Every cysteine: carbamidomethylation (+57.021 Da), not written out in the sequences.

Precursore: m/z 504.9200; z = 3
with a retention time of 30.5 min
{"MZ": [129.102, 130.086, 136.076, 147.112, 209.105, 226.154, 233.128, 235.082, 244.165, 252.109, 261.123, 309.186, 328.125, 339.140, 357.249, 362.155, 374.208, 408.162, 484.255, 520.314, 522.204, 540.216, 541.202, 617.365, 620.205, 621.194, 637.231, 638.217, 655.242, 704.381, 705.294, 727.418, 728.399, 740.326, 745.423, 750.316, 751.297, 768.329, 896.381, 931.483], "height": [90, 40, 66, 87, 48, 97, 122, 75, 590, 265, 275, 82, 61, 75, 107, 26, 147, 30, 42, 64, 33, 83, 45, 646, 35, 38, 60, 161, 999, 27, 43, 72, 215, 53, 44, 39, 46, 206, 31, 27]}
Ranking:
* NHSSNDLQPYLPK, 99%
Modified residues: none
Mass error: +0.9 ppm
Cleavages seen: 10 of 12
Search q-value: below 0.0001
From protein: TATA-binding protein interacting (TIP20) domain-containing protein (SMACR_07972, A0A8S8ZMD9)
Residues: 615-627
Organism: Sordaria macrospora
Observed mass: 1511.738 Da
Order not shown by the fragments: N1-H2, S4-N5
Assignments: 655.24 is b(6), 617.37 is y(5), 244.17 is y(2), 261.12 is int. PY, 252.11 is b(2), 728.40 is y(6)-17, 768.33 is b(7), 638.22 is b(6)-17, 374.21 is int. PYL, 233.13 is int. PY-28, 357.25 is y(3), 226.15 is y(2)-18, 129.10 is y(1)-18, 147.11 is y(1), 540.22 is b(5), 309.19 is y(5)^2+, 235.08 is b(2)-17, 339.14 is b(3), 136.08 is Imm-Y, 520.31 is y(4), 328.13 is b(6)^2+, 637.23 is b(6)-18, 740.33 is a(7), 751.30 is b(7)-17, 745.42 is y(6), 130.09 is y(1)-17, 750.32 is b(7)-18, 522.20 is b(5)-18, 896.38 is b(8), 408.16 is b(4)-18

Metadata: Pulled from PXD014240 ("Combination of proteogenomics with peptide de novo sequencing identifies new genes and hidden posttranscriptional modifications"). Source species: Sordaria macrospora. Conditions of this sample: strain: R19027 (wild type); genotype: wild type; genome: PRJNA391581; material: mycelium; time: 7 days; medium: BMM liquid medium; method: trypsin digestion, pH 8. The enzyme used for digestion was trypsin.